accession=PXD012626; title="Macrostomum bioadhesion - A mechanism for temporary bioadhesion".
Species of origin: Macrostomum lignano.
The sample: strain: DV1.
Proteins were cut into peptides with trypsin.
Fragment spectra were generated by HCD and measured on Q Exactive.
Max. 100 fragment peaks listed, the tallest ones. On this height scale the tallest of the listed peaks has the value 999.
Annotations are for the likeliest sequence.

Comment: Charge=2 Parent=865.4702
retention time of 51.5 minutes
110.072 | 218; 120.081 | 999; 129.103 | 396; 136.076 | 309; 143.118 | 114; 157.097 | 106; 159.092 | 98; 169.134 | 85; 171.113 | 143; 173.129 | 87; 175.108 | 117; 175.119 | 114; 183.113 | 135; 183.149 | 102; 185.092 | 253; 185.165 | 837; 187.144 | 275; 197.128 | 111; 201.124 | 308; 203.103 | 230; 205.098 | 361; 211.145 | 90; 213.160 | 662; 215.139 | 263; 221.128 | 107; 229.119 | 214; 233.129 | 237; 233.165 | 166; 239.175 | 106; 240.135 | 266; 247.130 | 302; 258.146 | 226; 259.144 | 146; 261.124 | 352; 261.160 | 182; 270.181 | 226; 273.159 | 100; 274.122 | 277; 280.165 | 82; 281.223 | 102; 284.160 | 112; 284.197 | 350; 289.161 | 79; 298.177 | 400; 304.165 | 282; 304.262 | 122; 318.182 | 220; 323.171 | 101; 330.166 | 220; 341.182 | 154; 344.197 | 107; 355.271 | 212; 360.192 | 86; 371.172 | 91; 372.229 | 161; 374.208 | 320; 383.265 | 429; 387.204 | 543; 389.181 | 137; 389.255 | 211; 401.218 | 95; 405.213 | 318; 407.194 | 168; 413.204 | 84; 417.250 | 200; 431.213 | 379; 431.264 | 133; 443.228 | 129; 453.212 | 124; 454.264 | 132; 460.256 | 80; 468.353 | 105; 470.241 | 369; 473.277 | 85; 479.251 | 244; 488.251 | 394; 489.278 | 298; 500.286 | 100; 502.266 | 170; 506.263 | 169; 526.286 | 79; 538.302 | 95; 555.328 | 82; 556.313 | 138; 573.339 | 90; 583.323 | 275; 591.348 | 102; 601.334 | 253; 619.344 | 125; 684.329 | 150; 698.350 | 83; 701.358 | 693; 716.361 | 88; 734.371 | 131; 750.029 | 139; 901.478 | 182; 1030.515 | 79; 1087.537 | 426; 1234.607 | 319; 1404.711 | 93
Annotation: 289.161 [y2 +RN]; 489.278 [y4 +TV]; 701.358 [y6 +PD]; 901.478 [y8 +TV]; 1030.515 [y9 +E]; 1087.537 [y10 +G]; 1234.607 [y11 +F]; 1404.711 [y13 +GL]; 213.160 [b2 +IV]; 383.265 [b4 +IG]; 684.329 [y6-NH3]; 185.165 [a2]; 355.271 [a4]; 270.181 [internal VIG]; 280.165 [internal TVP-H2O]; 284.197 [internal IGL]; 298.177 [internal TVP]; 318.182 [internal GLF]; 330.166 [internal ETV]; 413.204 [internal TVPD]; 431.264 [internal IGLF]; 120.081 [Imm-F]
Call: IVIGLFGETVPDTVRN - probable, 90%
PTMs: none
Calculated mass: 1728.9410 Da
Precursor error: -8.8 ppm
Share of listed intensity explained: 34%
Cleavages seen: 10 of 15
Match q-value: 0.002
Observed mass: 1728.926 Da
Specificity: one end was not made by the enzyme
Order not fixed by the main ion series: I1-V2, T9-V10, P11-D12, T13-V14, R15-N16